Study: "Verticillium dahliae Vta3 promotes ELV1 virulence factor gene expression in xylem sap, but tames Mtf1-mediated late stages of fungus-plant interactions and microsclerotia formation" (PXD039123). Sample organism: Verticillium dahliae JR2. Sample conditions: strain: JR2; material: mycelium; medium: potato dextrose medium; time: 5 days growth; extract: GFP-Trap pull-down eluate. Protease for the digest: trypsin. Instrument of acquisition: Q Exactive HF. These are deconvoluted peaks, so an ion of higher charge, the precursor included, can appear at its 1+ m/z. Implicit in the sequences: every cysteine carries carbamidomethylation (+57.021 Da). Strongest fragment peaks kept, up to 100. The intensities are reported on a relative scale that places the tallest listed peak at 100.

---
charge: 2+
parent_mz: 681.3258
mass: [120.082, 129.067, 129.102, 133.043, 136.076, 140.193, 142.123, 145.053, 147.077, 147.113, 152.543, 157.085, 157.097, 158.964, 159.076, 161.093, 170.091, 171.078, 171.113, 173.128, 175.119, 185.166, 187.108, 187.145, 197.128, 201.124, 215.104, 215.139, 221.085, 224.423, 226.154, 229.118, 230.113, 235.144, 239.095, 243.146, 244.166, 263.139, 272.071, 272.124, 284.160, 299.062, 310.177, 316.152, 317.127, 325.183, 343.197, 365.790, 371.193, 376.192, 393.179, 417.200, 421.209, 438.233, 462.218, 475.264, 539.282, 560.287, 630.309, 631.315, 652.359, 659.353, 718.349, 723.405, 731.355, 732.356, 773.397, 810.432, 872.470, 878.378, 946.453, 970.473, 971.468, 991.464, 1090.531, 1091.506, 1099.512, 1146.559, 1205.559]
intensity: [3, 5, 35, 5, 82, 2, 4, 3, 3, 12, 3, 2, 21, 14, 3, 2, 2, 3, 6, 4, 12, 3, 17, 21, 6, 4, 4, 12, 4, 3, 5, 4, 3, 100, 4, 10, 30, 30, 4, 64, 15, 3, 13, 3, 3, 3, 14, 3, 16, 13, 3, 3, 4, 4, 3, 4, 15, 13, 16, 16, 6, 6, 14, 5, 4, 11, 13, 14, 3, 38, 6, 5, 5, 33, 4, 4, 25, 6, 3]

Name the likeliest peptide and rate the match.
GVDVICNEVSNR
Certainty: firm, 99%
Competing matches: n/a

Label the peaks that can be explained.
y1	175.12
y3	376.19
y4	475.26
y6	718.35
y7	878.38
y8	991.46
y9	1090.53
y10	1205.56
b2	157.10
b3	272.12
b4	371.19
a2	129.10
a4	343.20
EVS internal	316.15
Imm-C(cam)	133.04